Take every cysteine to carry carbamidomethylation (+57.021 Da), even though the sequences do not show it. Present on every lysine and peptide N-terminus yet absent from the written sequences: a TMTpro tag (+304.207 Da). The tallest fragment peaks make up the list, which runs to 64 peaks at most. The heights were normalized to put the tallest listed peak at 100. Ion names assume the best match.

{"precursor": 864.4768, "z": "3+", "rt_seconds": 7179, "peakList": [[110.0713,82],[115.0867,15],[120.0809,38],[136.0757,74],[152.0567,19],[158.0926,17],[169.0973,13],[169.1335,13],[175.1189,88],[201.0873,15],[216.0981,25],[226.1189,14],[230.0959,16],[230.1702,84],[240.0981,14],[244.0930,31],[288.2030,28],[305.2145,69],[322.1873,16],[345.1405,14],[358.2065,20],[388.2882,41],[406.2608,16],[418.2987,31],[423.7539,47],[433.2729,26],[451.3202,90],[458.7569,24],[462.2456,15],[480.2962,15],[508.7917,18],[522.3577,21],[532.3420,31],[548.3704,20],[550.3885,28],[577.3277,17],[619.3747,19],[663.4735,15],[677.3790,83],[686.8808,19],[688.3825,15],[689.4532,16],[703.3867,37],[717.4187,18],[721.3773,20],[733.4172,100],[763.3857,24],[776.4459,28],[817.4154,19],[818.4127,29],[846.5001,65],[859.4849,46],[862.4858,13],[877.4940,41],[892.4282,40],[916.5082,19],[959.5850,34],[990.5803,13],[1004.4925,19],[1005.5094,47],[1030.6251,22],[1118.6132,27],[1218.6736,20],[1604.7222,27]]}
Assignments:
120.0809,immonium F
158.0926,y1-NH3+
175.1189,y1+
305.2145,tag ion
322.1873,y2+
345.1405,internal TNE
433.2729,b1+
532.3420,b2+
619.3747,b3+
733.4172,b4+
763.3857,y6+
846.5001,b5+
892.4282,y7+
959.5850,b6+
1005.5094,y8+
1030.6251,b7+
Plausible peptides:
1. QVSNLLATNEVLLEQNAQFR - 99%
Mods: only the fixed ones | Elemental formula: C107[13C]7H188N30[15N]2O36 | Calculated mass: 2590.4040 Da | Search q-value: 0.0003 | Measured neutral mass: 2590.409 Da | Residues the ladder does not order: T8-L12, Q15-Q18

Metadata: Derived from Homo sapiens. Protein cleavage by trypsin. Fragmentation by HCD; spectra measured on Orbitrap Exploris 480.